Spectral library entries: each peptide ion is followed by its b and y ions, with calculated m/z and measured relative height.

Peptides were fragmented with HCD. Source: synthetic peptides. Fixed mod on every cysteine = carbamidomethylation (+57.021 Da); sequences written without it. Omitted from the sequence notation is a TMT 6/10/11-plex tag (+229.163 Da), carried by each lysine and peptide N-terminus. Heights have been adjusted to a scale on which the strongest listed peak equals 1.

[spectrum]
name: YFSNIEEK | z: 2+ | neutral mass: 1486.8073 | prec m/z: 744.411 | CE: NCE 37
376.276/0.72 y(1)|393.234/1.00 b(1)|505.318/0.58 y(2)|540.302/0.44 b(2)|627.334/0.29 b(3)
634.361/0.53 y(3)|741.377/0.76 b(4)|747.445/0.23 y(4)|854.461/0.33 b(5)|861.488/0.21 y(5)
948.520/0.42 y(6)|983.504/0.33 b(6)|1095.588/0.45 y(7)|1112.546/0.25 b(7)

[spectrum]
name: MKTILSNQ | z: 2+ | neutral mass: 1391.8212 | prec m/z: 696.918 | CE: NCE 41
147.076/0.52 y(1)|261.119/0.10 y(2)|361.211/0.26 b(1)|466.804/1.00 b(4)^2+|523.346/0.65 b(5)^2+
566.862/0.23 b(6)^2+|623.883/0.19 b(7)^2+|718.469/0.31 b(2)|819.516/0.48 b(3)|932.600/0.28 b(4)
1045.684/0.17 b(5)|1132.716/0.06 b(6)

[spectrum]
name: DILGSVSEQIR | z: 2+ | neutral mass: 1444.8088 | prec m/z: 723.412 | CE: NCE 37
175.119/0.47 y(1)|288.203/0.07 y(2)|345.197/1.00 b(1)|416.262/0.24 y(3)|458.281/0.43 b(2)
545.304/0.05 y(4)|571.365/0.30 b(3)|628.387/0.18 b(4)|632.336/0.08 y(5)|715.419/0.40 b(5)
731.405/0.06 y(6)|814.487/0.22 b(6)|818.437/0.09 y(7)|875.458/0.41 y(8)|901.519/0.16 b(7)
988.542/0.37 y(9)|1030.562/0.18 b(8)|1101.626/0.46 y(10)|1158.620/0.13 b(9)

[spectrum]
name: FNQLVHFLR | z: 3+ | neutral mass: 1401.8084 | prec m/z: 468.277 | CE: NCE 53
175.119/0.73 y(1)|286.669/0.06 y(4)^2+|288.203/0.18 y(2)|377.239/1.00 b(1)|435.271/0.24 y(3)
491.282/0.70 b(2)|572.330/0.10 y(4)|619.340/0.22 b(3)|671.399/0.04 y(5)|732.424/0.02 b(4)

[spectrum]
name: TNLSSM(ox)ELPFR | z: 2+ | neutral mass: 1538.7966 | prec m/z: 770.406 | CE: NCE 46
175.119/1.00 y(1)|322.187/0.06 y(2)|331.218/0.38 b(1)|419.240/0.50 y(3)|445.261/0.75 b(2)
532.324/0.50 y(4)|558.345/0.46 b(3)|645.377/0.34 b(4)|661.367/0.11 y(5)|732.409/0.38 b(5)

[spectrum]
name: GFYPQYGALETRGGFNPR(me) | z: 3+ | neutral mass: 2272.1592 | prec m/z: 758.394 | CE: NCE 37
189.135/0.49 y(1)|286.187/0.20 y(2)|287.192/0.20 b(1)|434.260/0.54 b(2)|459.749/0.53 y(8)^2+
597.323/1.00 b(3)|661.342/0.34 y(6)|726.373/0.10 y(13)^2+|790.402/0.07 y(14)^2+|806.920/0.11 b(12)^2+
822.435/0.46 b(5)|838.929/0.80 y(15)^2+|920.460/0.22 y(16)^2+|985.498/0.10 b(6)|993.995/0.09 y(17)^2+
994.497/0.49 b(16)^2+|1042.520/0.12 b(7)|1113.557/0.20 b(8)

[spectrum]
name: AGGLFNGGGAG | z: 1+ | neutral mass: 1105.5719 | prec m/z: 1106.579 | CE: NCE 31
301.207/0.37 b(1)|318.141/0.03 y(5)|358.229/0.20 b(2)|415.250/0.47 b(3)|432.184/0.05 y(6)
528.334/1.00 b(4)|579.252/0.03 y(7)|675.403/0.62 b(5)|789.446/0.70 b(6)|806.379/0.05 y(10)
846.467/0.29 b(7)|903.489/0.32 b(8)|960.510/0.32 b(9)|1031.547/0.25 b(10)

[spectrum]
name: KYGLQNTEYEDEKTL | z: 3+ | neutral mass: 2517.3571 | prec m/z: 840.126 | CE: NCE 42
132.102/0.02 y(1)|233.150/0.04 y(2)|294.218/0.26 b(1)^2+|375.749/0.26 b(2)^2+|404.260/1.00 b(3)^2+
460.802/0.46 b(4)^2+|524.831/0.73 b(5)^2+|581.853/0.66 b(6)^2+|587.428/0.45 b(1)|590.407/0.36 y(3)
632.377/0.17 b(7)^2+|696.898/0.19 b(8)^2+|719.450/0.35 y(4)|750.491/0.12 b(2)|778.430/0.03 b(9)^2+
807.513/0.24 b(3)|834.477/0.23 y(5)|842.951/0.01 b(10)^2+|900.464/0.05 b(11)^2+|920.597/0.16 b(4)
963.520/0.15 y(6)|1048.656/0.10 b(5)|1126.583/0.15 y(7)|1162.698/0.08 b(6)|1255.625/0.04 y(8)
1263.746/0.02 b(7)|1356.673/0.03 y(9)|1392.789/0.02 b(8)

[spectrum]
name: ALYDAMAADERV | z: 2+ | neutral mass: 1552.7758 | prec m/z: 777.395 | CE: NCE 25
274.187/0.08 y(2)|301.207/0.08 b(1)|403.230/1.00 y(3)|414.291/0.08 b(2)|692.382/0.33 b(4)
718.856/0.08 b(11)^2+|862.409/0.25 y(8)|1151.560/0.50 b(9)

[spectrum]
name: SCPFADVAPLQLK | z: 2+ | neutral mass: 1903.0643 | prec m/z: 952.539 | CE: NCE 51
317.202/0.99 b(1)|376.276/0.44 y(1)|477.233/1.00 b(2)|489.360/0.19 y(2)|574.286/0.10 b(3)
617.418/0.05 y(3)|721.354/0.25 b(4)|730.502/0.02 y(4)|792.391/0.11 b(5)|827.555/0.03 y(5)
907.418/0.69 b(6)|1006.487/0.05 b(7)|1077.524/0.01 b(8)

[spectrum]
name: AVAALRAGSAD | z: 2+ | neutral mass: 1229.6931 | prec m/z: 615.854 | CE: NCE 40
134.045/0.06 y(1)|205.082/0.21 y(2)|292.114/0.03 y(3)|301.207/0.59 b(1)|400.276/0.30 b(2)
406.271/0.18 b(6)^2+|470.301/0.11 b(8)^2+|471.313/0.46 b(3)|513.817/0.13 b(9)^2+|542.350/1.00 b(4)
549.335/0.08 b(10)^2+|576.274/0.06 y(6)|655.434/0.29 b(5)|689.358/0.06 y(7)|760.395/0.09 y(8)
831.432/0.27 y(9)|930.500/0.25 y(10)

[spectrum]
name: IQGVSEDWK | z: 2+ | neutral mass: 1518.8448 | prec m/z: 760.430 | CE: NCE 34
343.254/0.43 b(1)|376.276/0.38 y(1)|471.313/0.23 b(2)|528.334/0.17 b(3)|562.355/1.00 y(2)
627.403/0.22 b(4)|677.382/0.13 y(3)|714.435/0.06 b(5)|806.425/0.06 y(4)|843.477/0.07 b(6)
893.457/0.26 y(5)|958.504/0.67 b(7)|992.525/0.04 y(6)|1049.547/0.20 y(7)|1144.584/0.09 b(8)
1177.605/0.19 y(8)

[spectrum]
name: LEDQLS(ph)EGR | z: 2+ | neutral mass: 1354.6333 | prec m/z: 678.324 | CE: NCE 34
175.119/0.24 y(1)|232.140/0.68 y(2)|343.254/0.23 b(1)|361.183/0.14 y(3)|472.297/0.20 b(2)
587.324/1.00 b(3)|715.382/0.24 b(4)|828.466/0.08 b(5)

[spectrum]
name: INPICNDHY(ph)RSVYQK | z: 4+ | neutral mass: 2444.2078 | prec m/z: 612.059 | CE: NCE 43
343.254/0.14 b(1)|376.276/0.14 y(1)|457.297/1.00 b(2)|463.901/0.01 y(8)^3+|504.334/0.08 y(2)
554.350/0.04 b(3)|626.818/0.04 y(7)^2+|695.348/0.08 y(8)^2+|752.861/0.02 y(9)^2+|766.466/0.02 y(4)
809.882/0.02 y(10)^2+|853.498/0.02 y(5)|889.916/0.02 b(12)^2+|1056.535/0.01 b(7)